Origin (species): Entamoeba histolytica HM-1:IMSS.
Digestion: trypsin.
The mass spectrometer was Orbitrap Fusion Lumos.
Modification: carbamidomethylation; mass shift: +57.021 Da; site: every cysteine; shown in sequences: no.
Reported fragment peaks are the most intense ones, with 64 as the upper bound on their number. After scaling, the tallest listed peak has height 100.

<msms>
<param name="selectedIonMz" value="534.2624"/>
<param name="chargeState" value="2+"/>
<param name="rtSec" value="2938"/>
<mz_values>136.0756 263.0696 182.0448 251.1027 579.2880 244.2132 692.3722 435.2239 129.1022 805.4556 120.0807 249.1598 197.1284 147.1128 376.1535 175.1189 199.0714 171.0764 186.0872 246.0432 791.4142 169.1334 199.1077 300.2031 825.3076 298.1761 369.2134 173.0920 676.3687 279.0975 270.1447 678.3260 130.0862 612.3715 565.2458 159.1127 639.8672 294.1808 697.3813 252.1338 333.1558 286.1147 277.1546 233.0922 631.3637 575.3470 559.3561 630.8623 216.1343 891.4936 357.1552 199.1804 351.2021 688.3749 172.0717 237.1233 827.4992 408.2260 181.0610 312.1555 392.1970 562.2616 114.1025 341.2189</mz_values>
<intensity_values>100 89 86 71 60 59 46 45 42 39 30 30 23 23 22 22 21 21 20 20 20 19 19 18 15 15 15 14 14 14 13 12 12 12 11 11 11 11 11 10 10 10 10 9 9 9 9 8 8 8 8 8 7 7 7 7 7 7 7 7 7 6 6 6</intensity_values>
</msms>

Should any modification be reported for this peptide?
Yes, report oxidation on M2.

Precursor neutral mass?
Applying (m/z − 1.00728) × 2 yields 1066.510 Da.

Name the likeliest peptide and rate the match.
DM[+15.9949]LIGNNFK
Confidence in the match: firm, 99%

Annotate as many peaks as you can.
120.0807 imm(F)
129.1022 y1-H2O+
130.0862 y1-NH3+
147.1128 y1+
199.0714 b2-CH4SO+
263.0696 b2+
277.1546 y2-NH3+
286.1147 internal-GNN
294.1808 y2+
312.1555 b3-CH4SO+
376.1535 b3+
408.2260 y3+
562.2616 y5-NH3+
579.2880 y5+
692.3722 y6+
805.4556 y7+

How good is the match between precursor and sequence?
That is an error of -1.4 ppm, since the calculated m/z is 534.2631.

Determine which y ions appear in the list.
y1, y2, y3, y5, y6 and y7.

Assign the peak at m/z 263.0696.
The peak at m/z 263.0696 is the ion b2+, which here means the first 2 residues (DM), charge 1+.

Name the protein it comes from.
Nuclease domain containing protein (EHI_101240, C4M8B5), residues 484 to 492.